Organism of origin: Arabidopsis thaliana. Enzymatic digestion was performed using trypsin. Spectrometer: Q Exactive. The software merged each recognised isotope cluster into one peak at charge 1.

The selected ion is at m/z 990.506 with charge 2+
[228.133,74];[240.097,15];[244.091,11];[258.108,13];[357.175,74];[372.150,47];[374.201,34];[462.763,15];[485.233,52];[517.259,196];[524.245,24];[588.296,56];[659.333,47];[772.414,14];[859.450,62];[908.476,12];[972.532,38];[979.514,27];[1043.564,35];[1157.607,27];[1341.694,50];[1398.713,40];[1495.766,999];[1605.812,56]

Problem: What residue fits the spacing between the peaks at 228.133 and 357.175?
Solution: The residue matching the gap of 129.042 is glutamate (E), residue mass 129.043.

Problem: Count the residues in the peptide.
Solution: 20 residues in total.

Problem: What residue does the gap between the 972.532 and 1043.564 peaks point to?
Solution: Observed 71.032, residue mass 71.037, matched to alanine (A).

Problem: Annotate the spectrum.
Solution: [(517.259, "y5"), (588.296, "y6 +A"), (659.333, "y7 +A"), (772.414, "y8 +L"), (859.450, "y9 +S"), (972.532, "y10 +L"), (1043.564, "y11 +A"), (1157.607, "y12 +N"), (1341.694, "y14 +PS"), (1398.713, "y15 +G"), (1495.766, "y16 +P"), (228.133, "b2 +IN"), (357.175, "b3 +E"), (485.233, "b4 +Q"), (1605.812, "y17-H2O"), (240.097, "int(EQ-H2O)"), (244.091, "int(NE)"), (258.108, "int(EQ)"), (372.150, "int(NEQ)"), (524.245, "int(PGPSNA)")]

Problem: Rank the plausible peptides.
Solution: INEQPGPSNALSLAAPEGSK [firm]

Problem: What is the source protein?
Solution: Protein pleiotropic regulatory locus 1 (PRL1, Q42384), residues 75 to 94 (shared; other genes: 1).

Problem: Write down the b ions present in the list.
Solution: b2, b3 and b4.

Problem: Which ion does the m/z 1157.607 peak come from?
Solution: Ion: y12. m/z: 1157.607. Corresponds to the last 12 residues (NALSLAAPEGSK), charge 1+.